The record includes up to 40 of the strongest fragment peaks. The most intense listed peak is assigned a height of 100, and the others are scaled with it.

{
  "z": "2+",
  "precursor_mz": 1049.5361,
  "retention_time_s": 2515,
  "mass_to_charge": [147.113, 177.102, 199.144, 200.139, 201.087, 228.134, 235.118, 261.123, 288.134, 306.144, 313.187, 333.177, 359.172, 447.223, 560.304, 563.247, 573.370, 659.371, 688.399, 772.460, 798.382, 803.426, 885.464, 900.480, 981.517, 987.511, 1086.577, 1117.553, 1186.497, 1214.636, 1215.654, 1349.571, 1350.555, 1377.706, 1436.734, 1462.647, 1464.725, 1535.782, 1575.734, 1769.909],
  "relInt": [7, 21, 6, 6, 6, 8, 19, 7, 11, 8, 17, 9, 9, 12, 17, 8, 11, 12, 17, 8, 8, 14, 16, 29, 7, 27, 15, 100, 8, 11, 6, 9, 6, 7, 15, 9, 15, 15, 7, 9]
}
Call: [Carbamidomethyl]-FTAEGVQEIDYKDIATLK, probability 35%
Precursor neutral mass: 2097.058 Da
Annotated peaks: 147.11 y1, 177.10 a1, 288.13 b2-H2O, 306.14 b2, 359.17 b3-H2O, 563.25 b5

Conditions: Conditions of this sample: method: data-dependent acquisition. Proteolysis: trypsin. Fragmentation | HCD.